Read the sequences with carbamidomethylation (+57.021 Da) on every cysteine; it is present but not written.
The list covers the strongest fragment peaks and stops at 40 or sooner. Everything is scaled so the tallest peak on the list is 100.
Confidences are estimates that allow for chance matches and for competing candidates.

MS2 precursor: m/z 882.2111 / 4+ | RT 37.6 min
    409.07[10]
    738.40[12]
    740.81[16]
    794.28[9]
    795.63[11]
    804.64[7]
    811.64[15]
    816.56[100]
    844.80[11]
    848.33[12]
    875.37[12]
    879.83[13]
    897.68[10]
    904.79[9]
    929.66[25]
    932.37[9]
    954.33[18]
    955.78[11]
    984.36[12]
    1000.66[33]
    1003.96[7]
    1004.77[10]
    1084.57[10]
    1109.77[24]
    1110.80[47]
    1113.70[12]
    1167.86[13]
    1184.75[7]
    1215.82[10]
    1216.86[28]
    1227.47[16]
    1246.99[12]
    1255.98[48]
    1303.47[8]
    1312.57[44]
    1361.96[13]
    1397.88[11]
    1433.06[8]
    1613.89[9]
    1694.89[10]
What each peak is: 816.56 y7; 409.07 y7++; 929.66 y8 +L; 1000.66 y9 +A; 1113.70 y10 +L; 1184.75 y11 +A; 1613.89 y15; 984.36 y18++ +HTN[Deamidated]; 1227.47 y23++; 1255.98 y24++ +G; 1312.57 y25++ +L; 875.37 y25+++; 1361.96 y26++ +V; 1433.06 y28++ +AA; 955.78 y28+++; 804.64 b8; 1167.86 y11-NH3; 1246.99 y24-H2O++; 1303.47 y25-H2O++
Proposed peptides: {"VSYQALAAVLGGTQSLHTN[Deamidated]GKDEALALPTEQSVR": "more likely than not, 70%"}

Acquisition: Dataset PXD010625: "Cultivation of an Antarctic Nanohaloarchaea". Sample details: run type: fraction series; organism: Candidatus Nanohaloarchaeum antarcticus with Halorubrum lacusprofundi (enrichment co-culture); material: cells (whole cell protein extract); extract: SDS-PAGE gel slice, in-gel trypsin digest; fraction: gel slice 52-95 kDa. Proteins were cut into peptides with trypsin. Spectra were acquired on Orbitrap Fusion Lumos. Fragments were measured at unit resolution, so match them within 0.5 m/z.